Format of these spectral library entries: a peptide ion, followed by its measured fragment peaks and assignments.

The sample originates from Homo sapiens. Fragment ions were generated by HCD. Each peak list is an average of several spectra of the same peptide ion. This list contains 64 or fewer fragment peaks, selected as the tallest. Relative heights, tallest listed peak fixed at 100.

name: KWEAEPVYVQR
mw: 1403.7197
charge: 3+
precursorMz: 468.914
peak_mz: [120.081, 129.102, 136.075, 143.118, 152.056, 166.086, 169.134, 175.119, 178.053, 183.149, 197.129, 199.180, 201.122, 343.591, 343.627, 363.515, 402.246, 515.262, 565.313, 566.308, 644.303, 664.374, 665.322, 761.435, 1021.508]
relInt: [71, 19, 55, 13, 34, 36, 13, 29, 26, 12, 18, 16, 13, 21, 16, 12, 24, 14, 100, 25, 33, 18, 15, 17, 14]
annotation: [null, null, "imm. Y", null, null, null, "PV-CO internal", "y1", null, null, "PV internal", null, null, null, null, null, "y3", "b4", "y4", "y4 iso1", "b5", "y5", null, "y6", null]
Probability: 99%

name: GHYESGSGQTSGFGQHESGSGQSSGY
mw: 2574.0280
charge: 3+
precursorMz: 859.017
peak_mz: [120.081, 122.071, 129.065, 136.076, 145.061, 147.076, 157.060, 165.055, 167.093, 169.061, 175.071, 178.061, 182.081, 186.088, 193.097, 195.088, 214.082, 232.092, 239.103, 267.109, 273.119, 326.135, 333.155, 340.139, 358.151, 377.146, 390.176, 395.157, 413.168, 444.226, 452.187, 461.251, 487.193, 502.708, 556.217, 574.226, 603.284, 613.238, 631.247, 674.320, 683.272, 700.272, 718.280, 743.311, 757.299, 775.301, 792.325, 868.350, 903.360, 930.439, 937.378, 1001.470, 1004.407, 1009.408, 1073.435, 1081.942, 1115.517, 1116.478, 1148.461, 1213.525, 1230.546, 1260.522, 1329.599, 1386.632]
relInt: [21, 7, 6, 67, 13, 5, 8, 26, 21, 5, 5, 22, 91, 16, 30, 100, 15, 4, 70, 7, 4, 14, 4, 7, 46, 4, 5, 6, 10, 7, 5, 5, 24, 5, 7, 9, 8, 5, 10, 8, 9, 6, 16, 7, 7, 9, 5, 6, 19, 15, 4, 15, 5, 4, 9, 5, 13, 5, 6, 5, 36, 6, 4, 9]
annotation: ["imm. F", null, null, "imm. Y", "SG internal", "SS-CO internal", "SS-H2O internal", null, "a2", null, "SS internal", null, "y1", "GQ internal", null, "b2", "SGS-H2O internal", "SGS internal", "y2", "HE internal", "SGQ internal", "y3", "FGQ internal", "b3-H2O", "b3", null, "GFGQ internal", "y4-H2O", "y4", null, "b9++", null, "b4", "b10++", "b5-H2O", "b5", null, "b6-H2O", "b6", null, null, "b7-H2O", "b7", null, null, "b8", null, null, "b9", null, "b19-NH3++", null, "b10", "b21-NH3++", "b11-H2O", "b22++", null, null, "b12", null, null, null, null, null]
Probability: 99%

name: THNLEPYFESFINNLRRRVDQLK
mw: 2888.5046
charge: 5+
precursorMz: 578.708
peak_mz: [120.081, 129.102, 130.049, 130.086, 136.075, 147.112, 195.087, 200.139, 207.112, 227.102, 228.133, 233.128, 239.113, 249.123, 261.122, 277.117, 283.143, 346.671, 353.156, 370.244, 371.228, 388.254, 390.209, 393.187, 438.246, 457.925, 466.240, 544.307, 549.962, 557.997, 558.331, 567.287, 574.565, 574.815, 581.330, 587.007, 595.282, 618.344, 624.018, 624.350, 630.021, 636.346, 673.041, 673.372, 677.871, 679.044, 686.383, 692.335, 727.725, 733.397, 742.397, 750.905, 765.749, 778.426, 807.444, 815.946, 824.439, 855.397, 871.492, 880.006, 936.017, 944.526, 1009.552, 1018.061]
relInt: [100, 11, 7, 6, 46, 6, 8, 6, 5, 5, 6, 37, 46, 21, 12, 11, 10, 11, 32, 5, 6, 9, 4, 6, 6, 3, 36, 7, 4, 4, 5, 4, 4, 5, 13, 33, 66, 4, 12, 18, 33, 11, 6, 15, 4, 51, 7, 7, 4, 17, 5, 6, 14, 5, 4, 7, 7, 12, 14, 18, 9, 11, 5, 9]
annotation: ["imm. F", "y1-H2O", null, "y1-NH3", "imm. Y", "y1", null, "NL-CO internal", null, "EP internal", "NL internal", "PY-CO internal", "b2", "FE-CO internal", "PY internal", "FE internal", null, "b6++", "b3", "y3-H2O", "y3-NH3", "y3", null, null, "a4", null, "b4", null, null, "y13+++", "y13+++ iso1", "a5", null, null, null, "y14+++", "b5", null, null, null, "y15+++", null, null, null, null, "y16+++", null, "b6", null, "y17+++", null, null, "y18+++", null, null, null, null, "b7", "y14-NH3++", "y14++", "y15-NH3++", "y15++", "y16-NH3++", "y16++"]
Probability: 99%

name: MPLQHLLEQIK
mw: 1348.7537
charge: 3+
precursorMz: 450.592
peak_mz: [120.080, 129.103, 130.087, 131.117, 147.113, 181.097, 183.150, 199.180, 201.105, 211.144, 221.103, 223.154, 224.637, 225.123, 240.097, 242.150, 243.133, 249.098, 251.149, 258.107, 260.196, 266.125, 311.206, 339.204, 346.224, 362.182, 370.244, 371.191, 371.230, 379.208, 388.255, 406.911, 407.204, 416.238, 424.755, 432.205, 440.766, 448.264, 475.265, 476.259, 480.272, 484.277, 495.789, 496.289, 496.784, 499.286, 517.298, 561.343, 589.350, 604.308, 609.863, 621.334, 630.382, 702.428, 732.376, 734.417, 743.466, 831.472, 862.482, 880.522, 959.534, 991.561, 1008.588, 1121.670]
relInt: [28, 77, 59, 11, 82, 16, 92, 12, 15, 45, 16, 12, 17, 11, 17, 23, 18, 42, 22, 29, 30, 13, 11, 67, 13, 14, 11, 30, 19, 27, 16, 22, 24, 14, 19, 11, 46, 14, 12, 48, 18, 21, 19, 35, 20, 22, 50, 30, 40, 11, 21, 43, 100, 17, 21, 21, 71, 31, 12, 71, 33, 22, 13, 11]
annotation: [null, "y1-H2O", "y1-NH3", null, "y1", null, "PL-CO internal", null, "a2", "PL internal", null, "HL-CO internal", null, "LE-H2O internal", "EQ-H2O internal", "LQ internal", "LE internal", null, "HL internal", "EQ internal", "y2", "QH internal", null, "PLQ internal", null, null, "y3-H2O", "LEQ internal", "y3-NH3", "LQH internal", "y3", "y10+++", null, null, null, null, "y7++", null, null, "PLQH internal", null, "LLEQ internal", "y8-H2O++", null, null, "y4-H2O", "y4", "y9++", "PLQHL internal", null, "y10++", null, "y5", "PLQHLL internal", null, null, "y6", null, null, "y7", null, "y8-NH3", "y8", "y9"]
Probability: 99%